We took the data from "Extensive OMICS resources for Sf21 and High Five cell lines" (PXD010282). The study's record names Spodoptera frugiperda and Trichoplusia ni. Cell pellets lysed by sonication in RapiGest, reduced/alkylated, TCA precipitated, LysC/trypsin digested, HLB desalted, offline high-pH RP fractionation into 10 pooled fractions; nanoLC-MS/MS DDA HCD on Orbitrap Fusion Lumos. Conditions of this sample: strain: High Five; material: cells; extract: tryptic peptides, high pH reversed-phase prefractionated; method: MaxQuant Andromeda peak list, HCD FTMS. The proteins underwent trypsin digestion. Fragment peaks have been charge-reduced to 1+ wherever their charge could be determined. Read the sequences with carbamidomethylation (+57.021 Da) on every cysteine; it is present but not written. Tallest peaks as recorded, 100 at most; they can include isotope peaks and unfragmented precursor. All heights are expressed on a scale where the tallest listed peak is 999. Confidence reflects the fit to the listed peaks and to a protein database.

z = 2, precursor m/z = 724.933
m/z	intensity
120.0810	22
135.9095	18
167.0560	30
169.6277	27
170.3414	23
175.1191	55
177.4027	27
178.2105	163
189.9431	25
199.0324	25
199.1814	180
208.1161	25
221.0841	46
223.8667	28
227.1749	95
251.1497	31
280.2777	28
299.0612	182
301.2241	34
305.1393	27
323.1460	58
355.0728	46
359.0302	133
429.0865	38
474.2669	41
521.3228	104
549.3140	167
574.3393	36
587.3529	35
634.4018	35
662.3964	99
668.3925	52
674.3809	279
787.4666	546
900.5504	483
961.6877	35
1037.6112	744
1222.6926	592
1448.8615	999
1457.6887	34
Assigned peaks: 175.12 is y(1); 474.27 is y(4); 587.35 is y(5); 674.38 is y(6); 787.47 is y(7); 900.55 is y(8); 1037.61 is y(9); 1222.69 is y(11); 668.39 is y(12)^2; 227.17 is b(2); 549.31 is b(5); 662.40 is b(6); 574.34 is y(10)-H2O^2; 199.18 is a(2); 521.32 is a(5); 634.40 is a(6); 1448.86 is parent; 251.15 is int HL; 323.15 is int GQH
Assignment: LIGQHLLSIGLER
Probability correct: 99%
Mods: none; Elemental formula: C65H113N19O18; Calculated monoisotopic mass: 1447.8511 Da; Share of listed intensity explained: 82%; Bond coverage: 9 of 12; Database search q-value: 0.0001; Precursor neutral mass: 1447.851 Da